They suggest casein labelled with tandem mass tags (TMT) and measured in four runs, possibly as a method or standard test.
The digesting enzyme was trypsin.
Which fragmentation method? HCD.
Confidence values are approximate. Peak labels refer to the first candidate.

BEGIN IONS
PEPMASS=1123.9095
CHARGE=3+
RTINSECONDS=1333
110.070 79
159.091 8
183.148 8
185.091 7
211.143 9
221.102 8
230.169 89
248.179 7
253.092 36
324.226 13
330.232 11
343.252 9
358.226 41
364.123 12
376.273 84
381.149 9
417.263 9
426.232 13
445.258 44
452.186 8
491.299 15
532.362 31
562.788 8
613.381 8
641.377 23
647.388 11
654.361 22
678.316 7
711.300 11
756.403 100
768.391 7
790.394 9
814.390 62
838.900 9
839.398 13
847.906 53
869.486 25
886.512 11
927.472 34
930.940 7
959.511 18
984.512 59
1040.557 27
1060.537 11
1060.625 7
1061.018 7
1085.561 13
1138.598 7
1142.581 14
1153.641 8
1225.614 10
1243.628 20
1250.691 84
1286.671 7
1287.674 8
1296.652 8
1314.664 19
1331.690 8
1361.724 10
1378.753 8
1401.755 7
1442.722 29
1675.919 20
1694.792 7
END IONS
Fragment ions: [(376.27, "y1+"), (491.30, "y2+"), (654.36, "y3+"), (814.39, "y4+"), (927.47, "y5+"), (1040.56, "y6+"), (1153.64, "y7+"), (1250.69, "y8+"), (1378.75, "y9+"), (1675.92, "y12+"), (358.23, "b1+"), (445.26, "b2+"), (641.38, "b4+"), (756.40, "b5+"), (869.49, "b6+"), (984.51, "b7+"), (1085.56, "b8+"), (1142.58, "b9+"), (1243.63, "b10+"), (1314.66, "b11+"), (1442.72, "b12+"), (790.39, "b13++"), (1694.79, "b14+"), (847.91, "b14++"), (1361.72, "y9-NH3+"), (1225.61, "b10-H2O+"), (1296.65, "b11-H2O+"), (838.90, "b14-H2O++"), (839.40, "b14-NH3++"), (930.94, "b16-H2O++"), (330.23, "a1+"), (417.26, "a2+"), (613.38, "a4+"), (1286.67, "a11+"), (183.15, "PL-CO internal"), (185.09, "SP internal"), (211.14, "PL internal"), (253.09, "HD internal"), (324.23, "PLL internal"), (381.15, "QHD internal"), (426.23, "PSLQ internal"), (452.19, "AQHD internal"), (110.07, "immonium H"), (230.17, "cleaved tag"), (1287.67, "a11+ M+1")]
Peptide call: (+229.16)-QSPVDIDTGTAQHDPSLQPLLIC(+57.02)YDK(+229.16) 0.99
Modified residues: a TMT 6/10/11-plex tag on the N-terminus, carbamidomethylation on C23 and a TMT 6/10/11-plex tag on K26; Formula: C142[13C]8H239N35[15N]2O48S; Monoisotopic mass: 3368.7328 Da; Bonds covered: 22 of 25; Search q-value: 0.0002; Order not shown by the fragments: P3-V4, P15-L17